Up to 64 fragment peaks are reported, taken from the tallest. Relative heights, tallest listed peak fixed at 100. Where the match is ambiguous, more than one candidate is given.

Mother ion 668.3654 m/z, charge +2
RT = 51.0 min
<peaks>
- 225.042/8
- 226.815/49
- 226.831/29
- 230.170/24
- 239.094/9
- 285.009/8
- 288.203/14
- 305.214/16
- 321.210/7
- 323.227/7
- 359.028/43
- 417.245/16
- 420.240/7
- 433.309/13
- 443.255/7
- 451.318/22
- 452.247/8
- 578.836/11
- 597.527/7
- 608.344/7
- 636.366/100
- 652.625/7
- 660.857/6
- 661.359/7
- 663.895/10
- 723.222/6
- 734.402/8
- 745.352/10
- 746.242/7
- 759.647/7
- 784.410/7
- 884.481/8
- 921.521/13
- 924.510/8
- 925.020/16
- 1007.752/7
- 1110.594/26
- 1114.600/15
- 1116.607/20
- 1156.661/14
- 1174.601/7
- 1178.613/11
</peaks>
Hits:
  (tmtpro)-M(ox)VGPVDEIR (90%)
Chemical formula: C51[13C]7H99N13[15N]2O18S | Precursor error: -2.0 ppm | Explained intensity: 27% | Bonds covered: 4 of 8 | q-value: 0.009
Annotation:
m/z 288.203: y2
m/z 417.245: y3
m/z 884.481: y8
m/z 452.247: b1
m/z 608.344: b3
m/z 636.366: precursor-CH4SO++
m/z 305.214: tag ion

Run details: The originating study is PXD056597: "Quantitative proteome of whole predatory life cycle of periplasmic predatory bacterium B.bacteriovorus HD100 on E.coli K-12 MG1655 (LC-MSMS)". This sample is of Bdellovibrio bacteriovorus HD100 origin. Recorded for this sample: strain: HD100 and K-12 MG1655; material: cell pellet; genotype: wild type; medium: Ca/HEPES buffer. Proteins were cut into peptides with trypsin. The data come from Orbitrap Fusion Lumos.